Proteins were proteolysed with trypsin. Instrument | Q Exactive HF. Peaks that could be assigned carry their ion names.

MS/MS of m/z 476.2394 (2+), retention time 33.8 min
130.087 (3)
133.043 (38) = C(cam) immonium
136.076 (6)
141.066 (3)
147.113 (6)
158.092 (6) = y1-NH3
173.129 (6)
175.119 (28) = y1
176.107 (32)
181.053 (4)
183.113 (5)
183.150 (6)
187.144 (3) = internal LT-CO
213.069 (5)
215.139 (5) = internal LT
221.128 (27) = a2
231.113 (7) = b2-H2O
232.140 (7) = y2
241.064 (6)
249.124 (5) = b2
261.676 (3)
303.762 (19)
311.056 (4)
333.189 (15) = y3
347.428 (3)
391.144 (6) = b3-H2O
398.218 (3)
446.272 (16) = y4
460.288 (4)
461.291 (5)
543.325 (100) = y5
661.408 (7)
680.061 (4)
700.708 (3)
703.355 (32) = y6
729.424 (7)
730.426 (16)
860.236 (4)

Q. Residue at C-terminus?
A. Arginine (R).

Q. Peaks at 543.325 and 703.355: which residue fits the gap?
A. Observed difference: 160.030. Matching residue: cysteine (C) with carbamidomethylation. Residue mass: 160.031.

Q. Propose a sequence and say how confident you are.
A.
1. FTC(+57.02)PLTGR (99%)

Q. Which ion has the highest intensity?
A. The ion at m/z 543.325 is y5, corresponding to the last 5 residues (PLTGR), charge 1+.

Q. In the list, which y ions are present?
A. y1, y2, y3, y4, y5 and y6.